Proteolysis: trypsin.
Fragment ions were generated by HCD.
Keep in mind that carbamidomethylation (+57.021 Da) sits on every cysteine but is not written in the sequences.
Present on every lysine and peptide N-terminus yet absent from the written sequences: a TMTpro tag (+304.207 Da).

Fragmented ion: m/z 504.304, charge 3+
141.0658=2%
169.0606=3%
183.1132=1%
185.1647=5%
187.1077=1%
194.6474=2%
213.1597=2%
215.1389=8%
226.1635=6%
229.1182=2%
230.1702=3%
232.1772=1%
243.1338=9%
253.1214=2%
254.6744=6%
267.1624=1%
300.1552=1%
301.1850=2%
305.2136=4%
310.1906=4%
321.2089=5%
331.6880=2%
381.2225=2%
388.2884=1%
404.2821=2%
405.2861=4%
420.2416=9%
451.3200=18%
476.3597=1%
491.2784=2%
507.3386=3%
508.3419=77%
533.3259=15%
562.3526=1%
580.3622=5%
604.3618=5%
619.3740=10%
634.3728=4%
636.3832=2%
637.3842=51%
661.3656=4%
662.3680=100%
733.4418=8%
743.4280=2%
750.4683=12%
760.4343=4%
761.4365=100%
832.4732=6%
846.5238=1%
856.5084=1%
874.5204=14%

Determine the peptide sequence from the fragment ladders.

The precursor ion at m/z 504.304 carries charge 3+, so its neutral mass is 1509.890 Da.

With water plus a proton (19.018) as the starting point, the y ladder from the C-terminus reads:
y1 451.3200: +432.3022 = K(+304.21)
y2 508.3419: +57.0219 = G
y3 637.3842: +129.0423 = E
y4 750.4683: +113.0841 = L/I
Subtracting the last y ion from MH+: 760.43 = an open gap

From a start of one proton (1.007), the b ions read from the N-terminal end:
b1 420.2416: +419.2343 = D with the terminal +304.21
b2 533.3259: +113.0843 = L/I
b3 662.3680: +129.0421 = E
b4 761.4365: +99.0685 = V
b5 874.5204: +113.0839 = L/I
Mass difference, last b ion to MH+ minus H2O: 618.37 = a gap (could be K(+304.21) + W, in either order)

Matched to DIEVLEGK, 1509.890 Da calc. The mass differences alone cannot distinguish L from I.

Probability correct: 99%
Annotated peaks:
662.37,b3
761.44,b4
508.34,y2
637.38,y3
451.32,y1
533.33,b2
874.52,b5
750.47,y4
619.37,y3-H2O
420.24,b1
243.13,internal IE
733.44,y4-NH3
215.14,internal IE-CO
226.16,y1++
254.67,y2++
185.16,internal VL-CO
310.19,y3-H2O++
634.37,a3
305.21,whole tag
213.16,internal VL
743.43,b4-H2O
229.12,internal EV
846.52,a5
300.16,internal LEG
856.51,b5-H2O